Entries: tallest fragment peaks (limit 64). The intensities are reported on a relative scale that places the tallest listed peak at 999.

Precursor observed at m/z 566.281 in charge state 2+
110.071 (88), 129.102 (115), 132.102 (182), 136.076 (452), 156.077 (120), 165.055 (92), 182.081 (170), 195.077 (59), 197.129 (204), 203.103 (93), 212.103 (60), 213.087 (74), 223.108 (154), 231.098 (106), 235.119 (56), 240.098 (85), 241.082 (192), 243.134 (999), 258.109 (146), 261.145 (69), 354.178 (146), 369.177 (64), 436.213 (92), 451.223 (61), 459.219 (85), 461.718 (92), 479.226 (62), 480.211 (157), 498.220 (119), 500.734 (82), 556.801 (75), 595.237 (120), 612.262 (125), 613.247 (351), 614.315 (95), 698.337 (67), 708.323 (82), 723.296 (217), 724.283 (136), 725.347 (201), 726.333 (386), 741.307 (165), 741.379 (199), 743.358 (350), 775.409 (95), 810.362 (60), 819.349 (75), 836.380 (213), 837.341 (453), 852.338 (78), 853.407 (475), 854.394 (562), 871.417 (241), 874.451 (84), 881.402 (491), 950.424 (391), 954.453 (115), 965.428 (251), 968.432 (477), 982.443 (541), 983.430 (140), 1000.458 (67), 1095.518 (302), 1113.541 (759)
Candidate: QEKEDLQEL (99%)
Modifications: none
Calculated mass: 1130.5455 Da
Cleavages seen: 4 of 8
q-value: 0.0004
Protein match: Prelamin-A/C (LMNA, P02545)
Residues: 30-38
Organism: Homo sapiens
Marked peaks:
132.102 → y(1)
240.098 → b(2)-H2O
241.082 → b(2)-NH3
243.134 → y(2)-H2O
258.109 → b(2)
261.145 → y(2)
369.177 → b(3)-NH3
436.213 → b(7)²⁺
498.220 → b(4)-NH3
500.734 → b(8)²⁺
612.262 → b(5)-H2O
613.247 → b(5)-NH3
725.347 → b(6)-H2O
726.333 → b(6)-NH3
743.358 → b(6)
853.407 → b(7)-H2O
854.394 → b(7)-NH3
871.417 → b(7)
874.451 → y(7)
982.443 → b(8)-H2O
983.430 → b(8)-NH3
1000.458 → b(8)
Apparently also in the isolation window: YSADREDLY (2+, m/z 566.25): y(1) 182.081, y(6) 810.362, b(7) 837.341, y(7) 881.402, b(8) 950.424, y(8) 968.432

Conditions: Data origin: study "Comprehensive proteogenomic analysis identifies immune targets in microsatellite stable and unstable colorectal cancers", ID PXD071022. Sample source (organism): Homo sapiens. The sample: material: primary tumor tissue (large intestine); clinical group: colorectal adenocarcinoma; extract: HLA class I peptides (W6/32 immunoprecipitation). The peptides went into the measurement without being digested by a protease. The instrument in this experiment was Orbitrap Ascend.